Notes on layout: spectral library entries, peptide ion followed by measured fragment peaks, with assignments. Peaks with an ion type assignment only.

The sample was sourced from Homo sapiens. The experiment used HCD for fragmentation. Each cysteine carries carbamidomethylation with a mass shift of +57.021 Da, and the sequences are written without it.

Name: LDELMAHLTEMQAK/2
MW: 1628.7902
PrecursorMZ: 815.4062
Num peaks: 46
110.072 33 imm. H
129.103 28 y1-H2O
130.087 15 y1-NH3
147.113 30 y1
201.124 16 a2
209.105 9 internal AH
218.151 37 y2
229.119 56 b2
243.135 10 internal EL
245.078 15 internal DE
328.200 9 y3-H2O
329.183 20 y3-NH3
340.148 10 b3-H2O
346.210 14 y3
358.162 100 b3
443.252 11 a4
453.235 9 b4-H2O
471.248 31 b4
475.221 13 internal LTEM
477.251 29 y4
479.246 24 y8^2
489.204 13 internal DELM
514.767 12 y9^2
580.287 21 y10^2
606.294 16 y5
636.827 21 y11^2
673.328 9 b6
692.349 13 y12-H2O^2
701.350 36 y12^2
707.342 57 y6
758.864 16 y13^2
782.391 19 a7
806.393 12 prec-H2O^2
810.385 30 b7
820.428 57 y7
923.467 25 b8
957.486 86 y8
1024.523 12 b9
1028.525 75 y9
1135.542 11 b10-H2O
1153.556 25 b10
1159.565 56 y10
1272.646 11 y11
1284.602 20 b11
1412.663 14 b12
1483.698 11 b13
Estimated confidence: secure